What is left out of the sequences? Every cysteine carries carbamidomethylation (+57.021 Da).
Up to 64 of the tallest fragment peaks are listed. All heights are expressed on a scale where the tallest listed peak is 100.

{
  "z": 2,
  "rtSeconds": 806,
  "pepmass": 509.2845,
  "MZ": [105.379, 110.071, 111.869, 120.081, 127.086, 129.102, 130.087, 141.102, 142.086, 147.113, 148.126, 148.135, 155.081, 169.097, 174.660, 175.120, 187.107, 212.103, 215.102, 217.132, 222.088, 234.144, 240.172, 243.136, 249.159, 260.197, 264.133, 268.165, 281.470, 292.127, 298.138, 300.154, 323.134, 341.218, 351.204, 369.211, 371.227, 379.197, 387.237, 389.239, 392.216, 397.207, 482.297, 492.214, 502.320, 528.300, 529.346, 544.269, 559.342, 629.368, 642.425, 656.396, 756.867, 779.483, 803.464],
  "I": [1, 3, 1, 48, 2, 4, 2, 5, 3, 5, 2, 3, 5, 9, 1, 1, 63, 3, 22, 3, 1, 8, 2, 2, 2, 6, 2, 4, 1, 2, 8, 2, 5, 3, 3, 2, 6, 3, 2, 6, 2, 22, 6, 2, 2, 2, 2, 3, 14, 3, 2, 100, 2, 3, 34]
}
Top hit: DVFPGIELK - 0.99
Elemental formula: C48H76N10O14 | Calculated monoisotopic mass: 1016.5542 Da | Share of listed intensity explained: 76% | Backbone bonds with an ion: 7 of 8 | Observed mass: 1016.554 Da
Fragment matches:
F immonium: 120.081
int(PG-CO): 127.086
y1-H2O: 129.102
y1-NH3: 130.087
y1: 147.113
int(PG): 155.081
a2: 187.107
b2: 215.102
y2: 260.197
int(PGI): 268.165
int(GIE): 300.154
y3-H2O: 371.227
y3: 389.239
int(PGIE): 397.207
y4: 502.320
y5: 559.342
y6: 656.396
y7: 803.464

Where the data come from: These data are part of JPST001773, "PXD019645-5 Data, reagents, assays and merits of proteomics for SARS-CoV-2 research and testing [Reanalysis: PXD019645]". The peptides come from proteins digested with trypsin. MS used: Orbitrap Fusion Lumos.